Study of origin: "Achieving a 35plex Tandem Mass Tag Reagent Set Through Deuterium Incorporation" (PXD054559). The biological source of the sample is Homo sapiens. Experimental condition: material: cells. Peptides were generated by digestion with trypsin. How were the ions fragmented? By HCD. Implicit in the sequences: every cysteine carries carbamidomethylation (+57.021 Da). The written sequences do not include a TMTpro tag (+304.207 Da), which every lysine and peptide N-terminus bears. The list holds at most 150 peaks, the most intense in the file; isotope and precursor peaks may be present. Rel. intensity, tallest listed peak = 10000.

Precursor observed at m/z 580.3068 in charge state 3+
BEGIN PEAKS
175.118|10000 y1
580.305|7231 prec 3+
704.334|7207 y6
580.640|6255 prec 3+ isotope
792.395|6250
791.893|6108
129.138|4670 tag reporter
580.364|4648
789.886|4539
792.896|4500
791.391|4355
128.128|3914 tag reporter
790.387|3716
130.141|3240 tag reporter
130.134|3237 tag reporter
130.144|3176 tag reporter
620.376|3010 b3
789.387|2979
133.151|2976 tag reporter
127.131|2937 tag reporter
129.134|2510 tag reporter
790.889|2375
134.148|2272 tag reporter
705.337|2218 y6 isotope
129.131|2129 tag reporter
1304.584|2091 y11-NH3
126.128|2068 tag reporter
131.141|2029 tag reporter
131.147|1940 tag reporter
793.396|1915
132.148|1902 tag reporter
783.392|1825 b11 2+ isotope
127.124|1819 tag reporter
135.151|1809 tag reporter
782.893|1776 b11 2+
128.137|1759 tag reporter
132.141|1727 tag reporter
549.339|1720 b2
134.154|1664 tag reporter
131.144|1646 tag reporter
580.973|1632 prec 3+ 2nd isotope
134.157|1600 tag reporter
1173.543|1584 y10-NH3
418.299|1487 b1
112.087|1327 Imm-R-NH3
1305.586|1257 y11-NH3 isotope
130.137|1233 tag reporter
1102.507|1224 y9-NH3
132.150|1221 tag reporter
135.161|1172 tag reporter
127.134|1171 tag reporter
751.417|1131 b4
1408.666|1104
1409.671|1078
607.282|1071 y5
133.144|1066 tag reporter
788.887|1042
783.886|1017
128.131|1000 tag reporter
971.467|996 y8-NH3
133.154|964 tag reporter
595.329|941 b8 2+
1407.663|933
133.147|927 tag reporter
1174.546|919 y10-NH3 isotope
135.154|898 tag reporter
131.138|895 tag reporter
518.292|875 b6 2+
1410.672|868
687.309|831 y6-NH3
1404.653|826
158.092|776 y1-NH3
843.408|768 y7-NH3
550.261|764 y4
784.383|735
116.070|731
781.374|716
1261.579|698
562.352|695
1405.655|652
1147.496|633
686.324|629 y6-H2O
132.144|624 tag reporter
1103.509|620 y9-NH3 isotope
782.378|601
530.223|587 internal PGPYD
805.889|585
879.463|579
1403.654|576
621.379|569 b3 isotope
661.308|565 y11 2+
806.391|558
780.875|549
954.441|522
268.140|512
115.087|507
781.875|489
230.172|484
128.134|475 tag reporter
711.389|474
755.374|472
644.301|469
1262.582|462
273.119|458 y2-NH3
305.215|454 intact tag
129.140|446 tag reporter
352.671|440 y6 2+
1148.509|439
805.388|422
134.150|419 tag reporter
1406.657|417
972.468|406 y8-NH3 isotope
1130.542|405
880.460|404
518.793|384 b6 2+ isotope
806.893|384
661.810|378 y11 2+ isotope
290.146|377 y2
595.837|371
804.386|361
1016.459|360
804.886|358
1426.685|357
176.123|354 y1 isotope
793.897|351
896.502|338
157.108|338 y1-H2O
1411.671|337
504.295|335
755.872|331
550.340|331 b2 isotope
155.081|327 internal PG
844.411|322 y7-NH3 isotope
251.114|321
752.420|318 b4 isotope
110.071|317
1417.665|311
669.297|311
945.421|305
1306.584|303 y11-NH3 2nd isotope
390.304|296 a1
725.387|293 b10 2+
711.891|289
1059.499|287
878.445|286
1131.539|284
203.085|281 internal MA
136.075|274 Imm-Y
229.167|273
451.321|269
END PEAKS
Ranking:
#1 LMAMQRPGPYDR, probability 99%
PTMs: only the fixed ones | Chemical formula: C69[13C]7H124N20[15N]2O20S2 | Calculated mass: 1737.8979 Da | Mass error: +0.4 ppm | Explained intensity: 66% | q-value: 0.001